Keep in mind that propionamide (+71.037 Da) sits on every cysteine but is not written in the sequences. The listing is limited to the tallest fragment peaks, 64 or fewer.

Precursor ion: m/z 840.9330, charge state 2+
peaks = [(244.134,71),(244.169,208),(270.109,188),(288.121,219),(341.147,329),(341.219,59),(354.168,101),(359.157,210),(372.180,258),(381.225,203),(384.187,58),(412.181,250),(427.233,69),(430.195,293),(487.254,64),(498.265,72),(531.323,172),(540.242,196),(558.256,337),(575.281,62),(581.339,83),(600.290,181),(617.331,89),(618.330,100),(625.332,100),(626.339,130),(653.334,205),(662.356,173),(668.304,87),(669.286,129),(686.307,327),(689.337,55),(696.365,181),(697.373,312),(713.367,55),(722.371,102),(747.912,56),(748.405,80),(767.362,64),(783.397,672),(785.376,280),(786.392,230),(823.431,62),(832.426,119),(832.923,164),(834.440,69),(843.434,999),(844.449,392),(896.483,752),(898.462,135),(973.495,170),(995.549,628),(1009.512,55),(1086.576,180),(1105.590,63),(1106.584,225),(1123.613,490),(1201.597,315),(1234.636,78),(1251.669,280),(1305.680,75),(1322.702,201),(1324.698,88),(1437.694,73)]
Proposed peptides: {"DATAAQQVLSDSLHPK": "99%"}
Chemical formula: C71H117N21O26
Calculated monoisotopic mass: 1679.8479 Da
Error: +2.1 ppm
From protein: ELMO domain-containing protein 1 (ELMOD1, Q8N336)
Protein positions: 191-206
Observed mass: 1679.851 Da
Fragment matches: y8 (896.483); y7 (783.397); y9 (995.549); y10 (1123.613); b6 (558.256); b4-H2O (341.147); b7 (686.307); y13²⁺ (697.373); b5 (430.195); b8 (785.376); y11 (1251.669); b5-H2O (412.181); y10-NH3 (1106.584); b3 (288.121); b4 (359.157); y2 (244.169); y12-NH3²⁺ (653.334); y3 (381.225); y12 (1322.702); b6-H2O (540.242); b3-H2O (270.109); y6 (696.365); p-NH3²⁺+i (832.923); b9 (898.462); y11²⁺ (626.339); b7-NH3 (669.286); p-NH3²⁺ (832.426); y11-H2O²⁺ (617.331); b7-H2O (668.304); y5 (581.339); y11-NH3 (1234.636); y12-NH3 (1305.680); b14 (1437.694); internal-AQQV (427.233); b8-H2O (767.362); y10-H2O (1105.590); internal-QVL (341.219)

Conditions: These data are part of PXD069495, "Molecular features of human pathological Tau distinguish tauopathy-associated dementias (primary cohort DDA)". The sample under study is from Homo sapiens. Sample conditions: material: cerebral cortex; clinical group: chronic traumatic encephalopathy; extract: sarkosyl-insoluble fraction. The peptides come from proteins digested with trypsin. Mass spectrometer: timsTOF Pro.